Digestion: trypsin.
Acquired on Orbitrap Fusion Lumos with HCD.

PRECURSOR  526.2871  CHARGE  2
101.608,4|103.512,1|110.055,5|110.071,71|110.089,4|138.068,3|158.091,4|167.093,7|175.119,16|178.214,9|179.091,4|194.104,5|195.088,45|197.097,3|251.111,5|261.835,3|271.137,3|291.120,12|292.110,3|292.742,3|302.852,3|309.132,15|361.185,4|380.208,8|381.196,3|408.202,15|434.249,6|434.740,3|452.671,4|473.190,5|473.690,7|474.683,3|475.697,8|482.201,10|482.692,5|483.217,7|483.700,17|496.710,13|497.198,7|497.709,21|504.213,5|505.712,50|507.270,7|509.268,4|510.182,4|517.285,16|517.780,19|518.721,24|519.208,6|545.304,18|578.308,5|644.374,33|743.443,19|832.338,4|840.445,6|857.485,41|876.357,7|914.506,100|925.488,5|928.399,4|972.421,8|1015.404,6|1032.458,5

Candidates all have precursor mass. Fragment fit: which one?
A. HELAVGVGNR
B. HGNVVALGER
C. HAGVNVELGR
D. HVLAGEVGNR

Choose B, HGNVVALGER. A count of matched b and y ions gives 2 for A, 12 for B, 3 for C and 2 for D.

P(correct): 0.99
Ions assigned:
immonium H: 110.071
y1-NH3+: 158.091
a2+: 167.093
y1+: 175.119
b2+: 195.088
b3-H2O+: 291.120
b3+: 309.132
y3+: 361.185
a4+: 380.208
b4+: 408.202
b5+: 507.270
precursor-H2O++: 517.285
precursor-NH3++: 517.780
y5+: 545.304
b6+: 578.308
y6+: 644.374
y7+: 743.443
y8+: 857.485
y9+: 914.506